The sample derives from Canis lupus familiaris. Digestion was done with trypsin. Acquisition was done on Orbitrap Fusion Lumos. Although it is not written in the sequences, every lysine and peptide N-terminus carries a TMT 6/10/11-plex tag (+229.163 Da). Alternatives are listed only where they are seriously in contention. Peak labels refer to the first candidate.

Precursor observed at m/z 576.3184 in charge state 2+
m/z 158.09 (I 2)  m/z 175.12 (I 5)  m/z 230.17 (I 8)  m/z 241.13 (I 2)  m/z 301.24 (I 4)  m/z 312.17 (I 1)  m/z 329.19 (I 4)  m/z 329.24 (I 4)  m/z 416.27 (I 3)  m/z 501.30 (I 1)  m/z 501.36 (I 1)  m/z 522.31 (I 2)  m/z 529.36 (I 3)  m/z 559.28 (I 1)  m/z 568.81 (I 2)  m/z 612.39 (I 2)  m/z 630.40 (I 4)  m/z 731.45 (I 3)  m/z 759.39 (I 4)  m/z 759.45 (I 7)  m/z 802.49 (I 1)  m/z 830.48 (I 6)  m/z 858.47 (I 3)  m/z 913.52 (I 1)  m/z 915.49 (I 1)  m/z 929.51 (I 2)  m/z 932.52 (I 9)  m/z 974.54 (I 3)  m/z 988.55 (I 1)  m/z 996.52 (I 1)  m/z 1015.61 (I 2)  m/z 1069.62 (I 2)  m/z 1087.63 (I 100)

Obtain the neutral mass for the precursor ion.
Applying (m/z − 1.00728) × 2 yields 1150.622 Da.

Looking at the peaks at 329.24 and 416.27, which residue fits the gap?
Difference 87.03, in line with serine (S) (residue mass 87.03).

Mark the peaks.
175.12 [y1]; 329.24 [b1]; 416.27 [b2]; 529.36 [b3]; 630.40 [b4]; 759.45 [b5]; 830.48 [b6]; 158.09 [y1-17]; 329.19 [y3-64]; 559.28 [y5-64]; 612.39 [b4-18]; 913.52 [b7-64]; 301.24 [a1]; 501.36 [a3]; 731.45 [a5]; 802.49 [a6]; 230.17 [cleaved tag]

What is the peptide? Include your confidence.
VSITEAM[Oxidation]R
Est. probability: 99%

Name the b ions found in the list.
b1, b2, b3, b4, b5 and b6.

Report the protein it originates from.
Plectin (PLEC, A0A8P0N4L2), residues 4448 to 4455.

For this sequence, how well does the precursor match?
The mass error is +0.3 ppm, as the calculated m/z is 576.3182.

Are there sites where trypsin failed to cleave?
No missed sites.